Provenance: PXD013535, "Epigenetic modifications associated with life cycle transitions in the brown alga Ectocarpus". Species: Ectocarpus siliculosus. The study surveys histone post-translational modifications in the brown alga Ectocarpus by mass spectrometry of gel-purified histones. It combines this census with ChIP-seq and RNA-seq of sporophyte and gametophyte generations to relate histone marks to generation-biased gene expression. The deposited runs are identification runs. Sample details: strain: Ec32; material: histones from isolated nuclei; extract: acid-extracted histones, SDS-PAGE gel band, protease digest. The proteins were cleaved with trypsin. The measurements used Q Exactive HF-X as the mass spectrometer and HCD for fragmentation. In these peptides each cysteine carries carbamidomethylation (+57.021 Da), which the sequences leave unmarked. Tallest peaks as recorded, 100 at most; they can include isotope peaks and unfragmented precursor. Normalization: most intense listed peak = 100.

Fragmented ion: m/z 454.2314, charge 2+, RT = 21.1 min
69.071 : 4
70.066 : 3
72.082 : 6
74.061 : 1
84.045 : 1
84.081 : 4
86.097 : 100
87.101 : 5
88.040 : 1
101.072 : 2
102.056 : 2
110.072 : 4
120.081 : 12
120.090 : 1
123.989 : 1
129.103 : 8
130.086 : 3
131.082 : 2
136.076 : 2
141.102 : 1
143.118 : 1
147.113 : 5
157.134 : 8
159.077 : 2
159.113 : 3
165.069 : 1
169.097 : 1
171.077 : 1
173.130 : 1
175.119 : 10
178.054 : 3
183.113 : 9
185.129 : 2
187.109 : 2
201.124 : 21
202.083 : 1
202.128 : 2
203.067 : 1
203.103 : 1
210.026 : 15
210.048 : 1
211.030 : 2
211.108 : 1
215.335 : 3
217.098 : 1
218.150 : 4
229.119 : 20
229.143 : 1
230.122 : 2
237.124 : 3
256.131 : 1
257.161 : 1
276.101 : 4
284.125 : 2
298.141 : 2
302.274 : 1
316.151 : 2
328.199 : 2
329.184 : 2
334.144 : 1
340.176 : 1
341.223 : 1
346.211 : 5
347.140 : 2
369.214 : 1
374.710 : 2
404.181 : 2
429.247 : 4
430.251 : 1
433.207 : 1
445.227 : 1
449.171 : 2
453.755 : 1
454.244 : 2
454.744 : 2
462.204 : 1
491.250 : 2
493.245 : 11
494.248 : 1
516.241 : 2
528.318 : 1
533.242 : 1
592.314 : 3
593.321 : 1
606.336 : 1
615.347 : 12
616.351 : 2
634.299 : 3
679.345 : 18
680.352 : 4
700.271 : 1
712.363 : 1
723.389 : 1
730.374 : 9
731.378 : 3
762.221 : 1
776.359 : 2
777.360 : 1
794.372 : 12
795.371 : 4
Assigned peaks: 72.08 Imm-V, 84.05 Imm-Q-NH3, 84.08 Imm-K-NH3, 86.10 Imm-L/I, 87.10 Imm-L/I isotope, 88.04 Imm-D, 101.07 Imm-Q, 129.10 y1-H2O, 130.09 y1-NH3, 147.11 y1, 159.11 int(SV-CO), 169.10 int(SV-H2O), 187.11 int(SV), 201.12 a2, 202.13 a2 isotope, 203.07 int(DS), 211.11 b2-H2O, 218.15 y2, 229.12 b2, 230.12 b2 isotope, 276.10 int(M[+15.9949]Q), 298.14 b3-H2O, 316.15 b3, 328.20 y3-H2O, 329.18 y3-NH3, 334.14 int(SVM[+15.9949]), 340.18 y6^2, 346.21 y3, 347.14 int(M[+15.9949]QA), 429.25 y4-CH4SO, 430.25 y4-CH4SO isotope, 445.23 prec-H2O^2, 449.17 int(DSVM[+15.9949]), 462.20 int(SVM[+15.9949]Q), 493.25 y4, 494.25 y4 isotope, 528.32 y5-CH4SO, 592.31 y5, 593.32 y5 isotope, 615.35 y6-CH4SO, 616.35 y6-CH4SO isotope, 679.35 y6, 680.35 y6 isotope, 730.37 y7-CH4SO, 731.38 y7-CH4SO isotope, 776.36 y7-H2O, 777.36 y7-H2O isotope, 794.37 y7, 795.37 y7 isotope
Best hit: IDSVM[+15.9949]QAK
Chance of being right: 0.99
Close rivals: none
Modifications: oxidation on M5 | Molecular formula: C37H66N10O14S | Theoretical neutral mass: 906.4481 Da | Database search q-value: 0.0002 | Taxon: Ectocarpus siliculosus | Observed mass: 906.448 Da